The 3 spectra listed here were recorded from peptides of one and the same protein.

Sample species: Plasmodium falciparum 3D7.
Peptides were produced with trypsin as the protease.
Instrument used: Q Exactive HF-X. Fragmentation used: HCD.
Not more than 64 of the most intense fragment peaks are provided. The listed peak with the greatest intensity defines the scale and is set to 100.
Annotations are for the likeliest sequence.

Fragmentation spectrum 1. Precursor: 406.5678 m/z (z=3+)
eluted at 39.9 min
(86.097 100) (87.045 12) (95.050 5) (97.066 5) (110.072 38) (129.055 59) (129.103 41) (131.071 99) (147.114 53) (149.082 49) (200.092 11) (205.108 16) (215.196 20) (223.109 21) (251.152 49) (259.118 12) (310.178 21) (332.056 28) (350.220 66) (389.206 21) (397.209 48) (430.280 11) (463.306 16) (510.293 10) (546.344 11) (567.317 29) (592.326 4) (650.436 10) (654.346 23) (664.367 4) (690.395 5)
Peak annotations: 86.097 -> imm L/I, 110.072 -> imm H, 129.103 -> y1-H2O, 147.114 -> y1, 251.152 -> b2, 310.178 -> y2, 350.220 -> b3, 397.209 -> y3, 463.306 -> b4, 510.293 -> y4, 546.344 -> b5-H2O, 567.317 -> y5, 654.346 -> y6, 690.395 -> b7-H2O
Candidates:
1) LHVITSGLSYK, probability 0.99

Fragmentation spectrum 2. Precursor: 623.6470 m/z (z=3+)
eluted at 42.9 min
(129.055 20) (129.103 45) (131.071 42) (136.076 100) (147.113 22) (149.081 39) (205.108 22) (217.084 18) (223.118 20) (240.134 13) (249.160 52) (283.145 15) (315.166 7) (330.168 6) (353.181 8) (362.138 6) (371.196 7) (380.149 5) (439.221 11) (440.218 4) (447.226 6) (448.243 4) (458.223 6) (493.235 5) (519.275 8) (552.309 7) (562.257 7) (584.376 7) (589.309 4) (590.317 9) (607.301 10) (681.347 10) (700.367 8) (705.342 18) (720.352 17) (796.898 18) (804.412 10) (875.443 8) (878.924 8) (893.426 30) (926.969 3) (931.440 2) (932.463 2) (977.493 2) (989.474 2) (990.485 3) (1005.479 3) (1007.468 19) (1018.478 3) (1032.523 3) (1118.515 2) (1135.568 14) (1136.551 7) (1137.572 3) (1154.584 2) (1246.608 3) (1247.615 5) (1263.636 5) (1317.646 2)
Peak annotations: 129.103 -> y1-H2O, 136.076 -> imm Y, 147.113 -> y1, 217.084 -> int(SE), 249.160 -> a2, 330.168 -> int(SEI), 353.181 -> int(EIQ-H2O), 362.138 -> int(YSE-H2O), 371.196 -> int(EIQ), 380.149 -> int(YSE), 439.221 -> y3, 493.235 -> b4, 552.309 -> y4, 681.347 -> y5, 796.898 -> y13(2+), 893.426 -> y7, 989.474 -> y8-H2O, 1007.468 -> y8, 1135.568 -> y9, 1246.608 -> y10-NH3, 1263.636 -> y10, 1317.646 -> b11
Candidates:
1) IYSEIQKNPDELYEK, probability 0.99

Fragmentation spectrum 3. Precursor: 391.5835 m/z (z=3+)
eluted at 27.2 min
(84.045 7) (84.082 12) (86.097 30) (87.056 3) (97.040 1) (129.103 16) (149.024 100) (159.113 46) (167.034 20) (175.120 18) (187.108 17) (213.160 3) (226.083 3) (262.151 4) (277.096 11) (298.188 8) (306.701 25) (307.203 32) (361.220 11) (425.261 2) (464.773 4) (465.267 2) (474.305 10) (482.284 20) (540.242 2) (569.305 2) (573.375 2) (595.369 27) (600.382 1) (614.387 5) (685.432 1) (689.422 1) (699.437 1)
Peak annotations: 84.045 -> imm E-H2O, 84.082 -> imm K-NH3, 86.097 -> imm L/I, 129.103 -> b2(2+), 175.120 -> y1, 262.151 -> y2, 361.220 -> y3, 474.305 -> y4, 573.375 -> y5, 600.382 -> b5, 699.437 -> b6
Candidates:
1) KKELTVIVSR, probability 0.99

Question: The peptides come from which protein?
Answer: Rhoptry-associated protein 1 (PF3D7_1410400, Q8ILZ1).

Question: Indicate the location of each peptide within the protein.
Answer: LHVITSGLSYK (530-540), IYSEIQKNPDELYEK (548-562), KKELTVIVSR (702-711).

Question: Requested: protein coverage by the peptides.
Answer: Of 782 residues, they cover 36 (5%).